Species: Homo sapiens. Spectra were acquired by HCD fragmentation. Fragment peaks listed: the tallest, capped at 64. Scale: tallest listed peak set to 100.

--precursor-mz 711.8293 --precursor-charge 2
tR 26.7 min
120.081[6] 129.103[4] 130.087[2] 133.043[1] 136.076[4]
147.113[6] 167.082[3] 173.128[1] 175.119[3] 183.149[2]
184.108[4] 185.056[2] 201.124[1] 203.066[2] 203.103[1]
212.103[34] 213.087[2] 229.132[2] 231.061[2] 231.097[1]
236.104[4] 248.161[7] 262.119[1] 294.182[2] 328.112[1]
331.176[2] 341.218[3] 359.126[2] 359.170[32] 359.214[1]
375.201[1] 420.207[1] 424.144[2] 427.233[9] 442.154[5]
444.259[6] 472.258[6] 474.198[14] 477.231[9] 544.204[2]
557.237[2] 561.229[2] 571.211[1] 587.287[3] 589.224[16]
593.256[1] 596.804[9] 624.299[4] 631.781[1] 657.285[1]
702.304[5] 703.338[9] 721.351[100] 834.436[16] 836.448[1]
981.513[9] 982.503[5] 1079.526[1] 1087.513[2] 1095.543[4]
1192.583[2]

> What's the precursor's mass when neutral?
From (m/z − 1.00728) × 2 we get 1421.644 Da.

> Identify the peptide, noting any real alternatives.
DDPNFIPFGGDTK (prob. 0.99)

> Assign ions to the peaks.
y7+ at 721.35 | internal PN at 212.10 | internal PNF at 359.17 | y8+ at 834.44 | b5+ at 589.22 | internal DPNF at 474.20 | y11++ at 596.80 | y9+ at 981.51 | y5+ at 477.23 | y7-H2O+ at 703.34 | y2+ at 248.16 | y1+ at 147.11 | internal PNFI at 472.26 | Imm-F at 120.08 | b4+ at 442.15 | b6+ at 702.30 | internal PN-CO at 184.11 | y6+ at 624.30 | y1-H2O+ at 129.10 | y10+ at 1095.54 | b2+ at 231.06 | internal DP at 213.09 | a5+ at 561.23 | a2+ at 203.07 | y1-NH3+ at 130.09 | b4-H2O+ at 424.14 | b3+ at 328.11 | b5-H2O+ at 571.21 | internal NF at 262.12 | internal NFI at 375.20 | y4+ at 420.21